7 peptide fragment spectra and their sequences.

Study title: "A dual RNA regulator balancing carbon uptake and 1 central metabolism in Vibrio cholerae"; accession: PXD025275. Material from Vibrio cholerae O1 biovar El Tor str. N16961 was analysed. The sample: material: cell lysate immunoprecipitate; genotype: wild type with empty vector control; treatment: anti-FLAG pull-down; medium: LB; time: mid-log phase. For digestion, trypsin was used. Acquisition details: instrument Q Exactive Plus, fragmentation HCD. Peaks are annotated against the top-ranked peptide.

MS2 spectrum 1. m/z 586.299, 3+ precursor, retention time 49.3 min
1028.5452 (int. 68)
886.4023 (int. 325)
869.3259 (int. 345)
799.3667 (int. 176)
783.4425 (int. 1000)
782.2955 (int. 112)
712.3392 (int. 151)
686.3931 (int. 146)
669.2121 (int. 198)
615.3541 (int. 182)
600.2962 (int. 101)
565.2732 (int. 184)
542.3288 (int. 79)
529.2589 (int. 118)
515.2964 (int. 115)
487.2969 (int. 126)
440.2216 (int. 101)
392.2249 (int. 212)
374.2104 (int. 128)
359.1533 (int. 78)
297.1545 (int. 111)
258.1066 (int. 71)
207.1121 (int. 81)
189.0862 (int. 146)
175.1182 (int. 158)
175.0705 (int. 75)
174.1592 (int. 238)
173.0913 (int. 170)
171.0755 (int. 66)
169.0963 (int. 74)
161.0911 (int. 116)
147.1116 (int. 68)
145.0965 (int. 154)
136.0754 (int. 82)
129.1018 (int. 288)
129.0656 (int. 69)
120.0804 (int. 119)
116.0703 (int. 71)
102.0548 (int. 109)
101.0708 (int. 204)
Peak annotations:
ion	m/z
y1	175.12
y3	374.21
y4	487.30
y5	615.35
y6	686.39
y7	783.44
y7^2	392.22
y10	1028.55
b2	173.09
b4	359.15
b6	529.26
b7	600.30
a2	145.10
internal AP	169.10
internal SS	175.07
internal AAD	258.11
internal PAQ	297.15
Q immonium	101.07
E immonium	102.05
Candidate sequences:
#1 TAADVAAESSAPAQLAQR	high, 99%
Modifications: none | Matched intensity: 51% | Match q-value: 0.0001 | From protein: Chromosomal replication initiator protein DnaA (dnaA, Q9KVX6)

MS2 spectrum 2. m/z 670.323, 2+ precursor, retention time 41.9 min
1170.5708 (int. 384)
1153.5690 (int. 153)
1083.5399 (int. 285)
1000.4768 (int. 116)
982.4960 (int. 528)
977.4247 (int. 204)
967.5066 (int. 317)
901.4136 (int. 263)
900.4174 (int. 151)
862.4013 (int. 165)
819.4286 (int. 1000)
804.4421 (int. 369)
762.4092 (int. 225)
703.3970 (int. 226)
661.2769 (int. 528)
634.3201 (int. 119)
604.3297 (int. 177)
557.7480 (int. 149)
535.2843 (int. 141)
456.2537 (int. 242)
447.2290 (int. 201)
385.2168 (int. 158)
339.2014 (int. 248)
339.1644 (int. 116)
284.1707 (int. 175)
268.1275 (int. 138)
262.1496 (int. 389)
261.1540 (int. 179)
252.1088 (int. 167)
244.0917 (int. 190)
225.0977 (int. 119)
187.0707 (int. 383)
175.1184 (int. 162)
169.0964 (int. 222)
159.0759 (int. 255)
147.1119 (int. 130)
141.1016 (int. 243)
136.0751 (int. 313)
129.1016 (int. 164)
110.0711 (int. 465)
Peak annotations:
ion	m/z
y1	147.11
y2	261.15
y5	604.33
y6	703.40
y7	804.44
y8	967.51
y10	1153.57
b2	187.07
b3	244.09
y1-H2O	129.10
a2	159.08
Y immonium	136.08
Candidate sequences:
#1 GEGEYTVETINK	high, 99%
Modifications: none | Matched intensity: 28% | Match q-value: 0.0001 | From protein: Chaperone protein HtpG (htpG, P22359)

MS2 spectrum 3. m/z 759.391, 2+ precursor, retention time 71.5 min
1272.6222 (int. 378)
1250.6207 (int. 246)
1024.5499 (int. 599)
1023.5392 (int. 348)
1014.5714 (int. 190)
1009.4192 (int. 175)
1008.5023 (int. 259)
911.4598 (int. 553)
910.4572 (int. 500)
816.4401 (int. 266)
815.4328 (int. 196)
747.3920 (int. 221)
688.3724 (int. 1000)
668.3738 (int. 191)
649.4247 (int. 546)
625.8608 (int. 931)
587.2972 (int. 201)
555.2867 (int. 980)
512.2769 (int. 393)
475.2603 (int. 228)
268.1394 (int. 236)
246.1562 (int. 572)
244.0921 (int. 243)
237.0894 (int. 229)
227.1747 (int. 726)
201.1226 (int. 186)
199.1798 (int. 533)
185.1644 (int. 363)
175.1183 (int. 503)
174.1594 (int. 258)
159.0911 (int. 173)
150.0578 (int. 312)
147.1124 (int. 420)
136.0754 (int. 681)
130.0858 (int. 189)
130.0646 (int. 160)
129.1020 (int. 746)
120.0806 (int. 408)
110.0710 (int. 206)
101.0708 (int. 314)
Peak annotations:
ion	m/z
y1	175.12
y2	246.16
y9	1008.50
y11	1250.62
b2	268.14
b11	1272.62
Q immonium	101.07
F immonium	120.08
Candidate sequences:
#1 (-17.03)-QRIESFNVVSEAR	fairly high, 90%
Modifications: cyclisation to pyroglutamate on the N-terminus | Matched intensity: 18% | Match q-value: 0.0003 | From protein: ATP synthase subunit alpha (atpA, Q9KNH3)

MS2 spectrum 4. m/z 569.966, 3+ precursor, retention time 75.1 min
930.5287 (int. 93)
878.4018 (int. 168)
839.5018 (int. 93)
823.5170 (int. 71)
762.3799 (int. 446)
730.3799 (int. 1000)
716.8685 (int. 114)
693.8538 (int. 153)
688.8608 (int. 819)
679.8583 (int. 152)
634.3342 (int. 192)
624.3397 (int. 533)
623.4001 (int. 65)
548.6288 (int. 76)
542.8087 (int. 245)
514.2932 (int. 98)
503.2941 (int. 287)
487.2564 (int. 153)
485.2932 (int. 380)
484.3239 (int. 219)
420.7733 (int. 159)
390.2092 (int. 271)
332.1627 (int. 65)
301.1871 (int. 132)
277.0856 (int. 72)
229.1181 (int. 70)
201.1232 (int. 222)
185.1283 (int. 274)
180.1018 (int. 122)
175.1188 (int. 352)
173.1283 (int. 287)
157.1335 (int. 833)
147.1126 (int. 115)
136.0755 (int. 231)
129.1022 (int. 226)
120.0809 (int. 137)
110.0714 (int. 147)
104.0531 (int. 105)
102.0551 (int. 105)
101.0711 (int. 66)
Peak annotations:
ion	m/z
y1	175.12
y4	484.32
y7^2	420.77
y8^2	485.29
y9^2	542.81
y10^2	624.34
y11^2	688.86
y12^2	762.38
b2	185.13
b3	332.16
y5-NH3	623.40
y7-NH3	823.52
y11-H2O^2	679.86
y12-CH4SO^2	730.38
a2	157.13
parent-CH4SO^3	548.63
internal SL-CO	173.13
internal SL	201.12
internal M(+15.99)E	277.09
E immonium	102.06
M immonium	104.05
Y immonium	136.08
Candidate sequences:
#1 ALM(+15.99)EYDESLRPVLR	high, 99%
Modifications: oxidation on M3 | Matched intensity: 72% | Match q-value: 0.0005 | From protein: Small ribosomal subunit protein uS9 (rpsI, Q9KUF0)

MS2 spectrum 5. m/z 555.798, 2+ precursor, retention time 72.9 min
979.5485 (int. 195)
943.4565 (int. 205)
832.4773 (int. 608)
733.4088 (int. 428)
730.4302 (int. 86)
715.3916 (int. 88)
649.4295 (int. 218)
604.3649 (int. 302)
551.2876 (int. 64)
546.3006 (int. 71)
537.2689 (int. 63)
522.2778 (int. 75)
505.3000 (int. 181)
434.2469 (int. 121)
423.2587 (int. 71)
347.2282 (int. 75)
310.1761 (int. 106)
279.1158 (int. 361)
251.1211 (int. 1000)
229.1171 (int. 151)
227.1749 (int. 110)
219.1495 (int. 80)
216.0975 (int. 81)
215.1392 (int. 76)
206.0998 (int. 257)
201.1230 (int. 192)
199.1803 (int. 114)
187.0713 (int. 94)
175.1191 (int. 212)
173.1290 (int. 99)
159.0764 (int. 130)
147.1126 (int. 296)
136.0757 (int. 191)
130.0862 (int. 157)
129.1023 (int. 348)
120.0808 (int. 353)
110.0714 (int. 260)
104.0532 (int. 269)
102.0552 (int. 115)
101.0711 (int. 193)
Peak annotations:
ion	m/z
y1	147.11
y3	347.23
y5	505.30
y6	604.36
y7	733.41
y8	832.48
y9	979.55
b2	279.12
y1-H2O	129.10
y1-NH3	130.09
y7-H2O	715.39
a2	251.12
internal GT	159.08
internal TV-CO	173.13
internal TV	201.12
internal VE	229.12
E immonium	102.06
M immonium	104.05
F immonium	120.08
Candidate sequences:
#1 MFVEVGTTVK	high, 99%
Modifications: none | Matched intensity: 66% | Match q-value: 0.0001 | From protein: serine-type D-Ala-D-Ala carboxypeptidase (VC_0947, Q9KTF5)

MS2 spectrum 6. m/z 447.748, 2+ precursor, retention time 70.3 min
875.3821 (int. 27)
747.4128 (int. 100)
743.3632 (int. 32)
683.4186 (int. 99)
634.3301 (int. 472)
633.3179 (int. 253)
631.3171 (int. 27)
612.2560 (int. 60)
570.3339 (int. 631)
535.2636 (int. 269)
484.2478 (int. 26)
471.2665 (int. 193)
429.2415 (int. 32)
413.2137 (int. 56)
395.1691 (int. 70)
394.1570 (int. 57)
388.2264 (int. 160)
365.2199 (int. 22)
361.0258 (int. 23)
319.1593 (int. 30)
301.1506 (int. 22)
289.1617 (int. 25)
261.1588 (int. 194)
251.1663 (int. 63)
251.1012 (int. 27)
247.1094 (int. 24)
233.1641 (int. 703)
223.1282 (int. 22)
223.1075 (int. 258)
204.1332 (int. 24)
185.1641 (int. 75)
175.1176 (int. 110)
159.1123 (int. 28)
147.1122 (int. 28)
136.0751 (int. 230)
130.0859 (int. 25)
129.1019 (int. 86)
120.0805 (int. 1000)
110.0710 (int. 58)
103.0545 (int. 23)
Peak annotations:
ion	m/z
y1	175.12
y2	289.16
y3	388.23
y4	535.26
y5	634.33
y6	747.41
b2	261.16
y4-CH4SO	471.27
y5-CH4SO	570.33
y6-CH4SO	683.42
a2	233.16
internal VM(+15.99)	247.11
F immonium	120.08
Candidate sequences:
#1 FLVM(+15.99)VNR	high, 99%
Modifications: oxidation on M4 | Matched intensity: 70% | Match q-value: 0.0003 | From protein: Tol-Pal system protein TolB (tolB, Q9KR11)

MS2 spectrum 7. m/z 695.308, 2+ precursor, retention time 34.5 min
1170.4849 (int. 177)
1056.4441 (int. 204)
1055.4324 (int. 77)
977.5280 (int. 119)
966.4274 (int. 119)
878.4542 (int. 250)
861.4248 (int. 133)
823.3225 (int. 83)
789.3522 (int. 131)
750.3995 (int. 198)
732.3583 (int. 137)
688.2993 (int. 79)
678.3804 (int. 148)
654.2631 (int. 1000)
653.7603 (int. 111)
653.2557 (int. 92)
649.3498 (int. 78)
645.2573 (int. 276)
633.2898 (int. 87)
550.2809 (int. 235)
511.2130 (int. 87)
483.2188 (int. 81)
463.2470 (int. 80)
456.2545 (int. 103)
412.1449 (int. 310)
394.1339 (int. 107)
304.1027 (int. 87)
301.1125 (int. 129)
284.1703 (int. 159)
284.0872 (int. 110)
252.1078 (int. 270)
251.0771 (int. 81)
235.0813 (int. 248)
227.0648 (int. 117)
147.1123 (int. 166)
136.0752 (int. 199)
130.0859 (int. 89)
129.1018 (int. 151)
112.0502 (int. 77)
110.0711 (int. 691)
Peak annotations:
ion	m/z
y5	633.29
y6	732.36
y8	966.43
b4	511.21
Y immonium	136.08
Candidate sequences:
#1 YLM(+15.99)SM(+15.99)VETNNR	fairly high, 90%
Modifications: oxidation on M3 and oxidation on M5 | Matched intensity: 9% | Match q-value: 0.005 | From protein: Outer membrane protein assembly factor BamC (bamC, Q9KQ48)